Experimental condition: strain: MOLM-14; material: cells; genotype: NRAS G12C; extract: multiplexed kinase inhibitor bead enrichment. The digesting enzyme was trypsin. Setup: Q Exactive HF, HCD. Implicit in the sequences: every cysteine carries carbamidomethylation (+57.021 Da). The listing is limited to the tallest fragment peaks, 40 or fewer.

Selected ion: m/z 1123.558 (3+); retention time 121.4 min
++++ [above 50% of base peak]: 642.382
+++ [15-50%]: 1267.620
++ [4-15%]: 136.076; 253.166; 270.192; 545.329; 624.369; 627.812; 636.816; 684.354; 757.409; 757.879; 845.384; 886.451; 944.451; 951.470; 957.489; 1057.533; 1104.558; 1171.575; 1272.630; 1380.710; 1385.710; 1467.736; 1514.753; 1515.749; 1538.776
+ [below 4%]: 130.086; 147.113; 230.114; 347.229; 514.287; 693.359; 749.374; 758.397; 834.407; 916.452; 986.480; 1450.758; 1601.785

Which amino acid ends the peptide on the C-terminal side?
Residue: lysine (K).

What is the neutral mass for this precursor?
Applying (m/z − 1.00728) × 3 yields 3367.652 Da.

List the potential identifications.
LRPSM(ox)DEVLNTLESTQASLYFAEDPPTSLK [0.99]

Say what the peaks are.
[(130.086, "y1-NH3+"), (136.076, "imm. Y"), (147.113, "y1+"), (230.114, "int(TQ)"), (253.166, "b2-NH3+"), (270.192, "b2+"), (347.229, "y3+"), (545.329, "y5+"), (624.369, "y6-H2O+"), (627.812, "b11-H2O++"), (636.816, "b11++"), (642.382, "y6+"), (684.354, "b12-H2O++"), (693.359, "b12++"), (749.374, "b13-NH3++"), (757.409, "y7+"), (757.879, "b13++"), (845.384, "b7+"), (886.451, "y8+"), (916.452, "a8+"), (944.451, "b8+"), (951.470, "b17++"), (957.489, "y9+"), (1057.533, "b9+"), (1104.558, "y10+"), (1171.575, "b10+"), (1267.620, "y11+"), (1272.630, "b11+"), (1380.710, "y12+"), (1385.710, "b12+"), (1450.758, "b13-CH4SO+"), (1467.736, "y13+"), (1514.753, "b13+"), (1515.749, "b13+ 13C"), (1538.776, "y14+"), (1601.785, "b14+")]